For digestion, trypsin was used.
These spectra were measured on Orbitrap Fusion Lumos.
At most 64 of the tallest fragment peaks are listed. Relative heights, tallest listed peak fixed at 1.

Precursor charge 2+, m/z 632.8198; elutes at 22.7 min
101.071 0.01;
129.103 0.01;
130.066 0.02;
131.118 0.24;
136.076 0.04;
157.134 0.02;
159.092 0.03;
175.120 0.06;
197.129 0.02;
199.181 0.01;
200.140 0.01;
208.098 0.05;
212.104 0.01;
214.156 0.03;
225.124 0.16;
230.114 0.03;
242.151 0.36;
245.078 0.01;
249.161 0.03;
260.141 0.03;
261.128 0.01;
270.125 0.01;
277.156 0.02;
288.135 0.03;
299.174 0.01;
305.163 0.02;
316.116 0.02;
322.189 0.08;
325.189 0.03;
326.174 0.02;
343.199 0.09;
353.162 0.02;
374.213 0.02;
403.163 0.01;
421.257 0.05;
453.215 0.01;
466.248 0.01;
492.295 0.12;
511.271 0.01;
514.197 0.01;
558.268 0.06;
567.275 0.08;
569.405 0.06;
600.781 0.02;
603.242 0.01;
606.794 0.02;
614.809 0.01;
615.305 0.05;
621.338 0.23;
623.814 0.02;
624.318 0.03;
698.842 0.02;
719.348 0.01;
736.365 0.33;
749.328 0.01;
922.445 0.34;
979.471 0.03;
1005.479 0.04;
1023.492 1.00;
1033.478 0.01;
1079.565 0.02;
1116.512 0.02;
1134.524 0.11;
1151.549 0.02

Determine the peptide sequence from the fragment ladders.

Converting the precursor at m/z 632.8198 (2+) to neutral mass gives 1263.625 Da.

Reading the y ions from the C-terminus, with water plus a proton (19.018) as the start:
y1 175.120: +156.102 = R
y2 322.189: +147.069 = F
y3 421.257: +99.068 = V
y4 492.295: +71.038 = A
y5 621.338: +129.043 = E
y6 736.365: +115.027 = D
y7 922.445: +186.080 = W
y8 1023.492: +101.047 = T
y9 1151.549: +128.057 = Q
Difference between MH+ and the last y ion: 113.08 = L/I

Starting from a proton (1.007), the b series reads from the N-terminus:
b2 242.151: +241.144 = a mass that would fit L/I + Q
b3 343.199: +101.048 = T

Peptide: LQTWDEAVFR | calculated mass: 1263.625 Da. These steps cannot tell L from I.

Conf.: 0.99
Assigned peaks: Q immonium (101.07); W immonium (159.09); y1 (175.12); int(QT-H2O) (212.10); a2 (214.16); b2-NH3 (225.12); int(QT) (230.11); b2 (242.15); int(DE) (245.08); int(TW-CO) (260.14); int(TW-H2O) (270.13); int(TW) (288.14); y2-NH3 (305.16); int(DEA) (316.12); y2 (322.19); b3-H2O (325.19); b3-NH3 (326.17); b3 (343.20); int(TWD) (403.16); y3 (421.26); y7-NH3²⁺ (453.22); y4 (492.30); b4-H2O (511.27); y9-H2O²⁺ (567.28); y5 (621.34); prec-H2O²⁺ (623.81); prec-H2O²⁺ iso1 (624.32); y6 (736.37); y7 (922.45); y8-H2O (1005.48); y8 (1023.49); y9-NH3 (1134.52); y9 (1151.55)